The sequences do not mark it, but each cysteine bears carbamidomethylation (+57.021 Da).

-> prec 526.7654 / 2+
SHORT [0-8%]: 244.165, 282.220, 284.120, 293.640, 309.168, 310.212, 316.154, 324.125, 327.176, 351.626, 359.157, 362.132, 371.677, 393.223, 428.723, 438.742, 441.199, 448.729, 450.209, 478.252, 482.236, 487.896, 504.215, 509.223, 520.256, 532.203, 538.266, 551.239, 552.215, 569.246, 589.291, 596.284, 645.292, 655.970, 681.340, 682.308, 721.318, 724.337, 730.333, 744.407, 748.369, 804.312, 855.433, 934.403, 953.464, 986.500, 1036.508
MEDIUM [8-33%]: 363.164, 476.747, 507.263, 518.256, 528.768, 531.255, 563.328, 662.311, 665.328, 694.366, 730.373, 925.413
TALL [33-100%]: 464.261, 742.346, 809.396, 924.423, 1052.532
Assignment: KDDMVAFAR (very strong, 99%)
Intensity explained: 26% | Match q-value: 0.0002
What each peak is:
mz,ion
359.157,b3
393.223,y3
464.261,y4
563.328,y5
694.366,y6
809.396,y7
924.423,y8

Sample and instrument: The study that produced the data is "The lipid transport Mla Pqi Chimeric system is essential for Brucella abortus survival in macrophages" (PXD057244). Organism of origin: Brucella abortus. Sample details: material: cell lysate; extract: Strep-tag affinity pull-down of MpcA (MagStrep XT beads). Proteins were cut into peptides with trypsin. MS/MS acquired on timsTOF Pro.